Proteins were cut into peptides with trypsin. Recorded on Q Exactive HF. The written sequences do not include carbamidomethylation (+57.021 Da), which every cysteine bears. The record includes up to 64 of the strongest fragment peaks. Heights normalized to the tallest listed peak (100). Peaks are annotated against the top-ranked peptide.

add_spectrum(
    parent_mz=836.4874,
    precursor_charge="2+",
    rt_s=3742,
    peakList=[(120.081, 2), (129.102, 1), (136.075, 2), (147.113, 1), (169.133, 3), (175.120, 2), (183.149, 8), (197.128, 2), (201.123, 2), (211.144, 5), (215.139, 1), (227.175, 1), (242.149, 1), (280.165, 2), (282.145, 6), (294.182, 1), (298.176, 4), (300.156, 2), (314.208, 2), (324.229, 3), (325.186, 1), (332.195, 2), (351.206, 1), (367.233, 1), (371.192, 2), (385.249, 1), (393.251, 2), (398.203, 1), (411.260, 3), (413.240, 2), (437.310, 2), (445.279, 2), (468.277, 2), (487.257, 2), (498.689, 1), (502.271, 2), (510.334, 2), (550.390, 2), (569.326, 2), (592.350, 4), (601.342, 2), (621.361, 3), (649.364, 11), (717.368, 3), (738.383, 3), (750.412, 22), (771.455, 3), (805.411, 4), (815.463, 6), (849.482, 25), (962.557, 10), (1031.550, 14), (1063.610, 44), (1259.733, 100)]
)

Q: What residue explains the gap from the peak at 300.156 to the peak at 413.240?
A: The residue mass of leucine or isoleucine (L/I) is 113.084, which matches the gap of 113.084.

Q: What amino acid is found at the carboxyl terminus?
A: The residue is lysine (K).

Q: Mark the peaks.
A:
147.11  y1
332.20  y4
445.28  y5
592.35  y6
649.36  y7
750.41  y8
849.48  y9
962.56  y10
1063.61  y11
1259.73  y13
300.16  b3
413.24  b4
129.10  y1-H2O
621.36  y13-H2O 2+
282.15  b3-H2O
169.13  internal-PV-CO
183.15  internal-PI-CO
197.13  internal-PV
201.12  internal-VT
211.14  internal-PI
215.14  internal-TI
242.15  internal-LGA
280.17  internal-PVT-H2O
298.18  internal-PVT
314.21  internal-VTI
411.26  internal-IPVT
120.08  Imm-F

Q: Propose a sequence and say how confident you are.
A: TTPIPVTIVTGFLGAGK
Estimated confidence: 0.99

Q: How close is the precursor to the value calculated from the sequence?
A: We calculate m/z 836.4876, so the error is -0.3 ppm.

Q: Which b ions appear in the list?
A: b3 and b4.

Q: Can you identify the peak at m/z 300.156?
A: m/z 300.156 represents b3, namely the first 3 residues (TTP), charge 1+.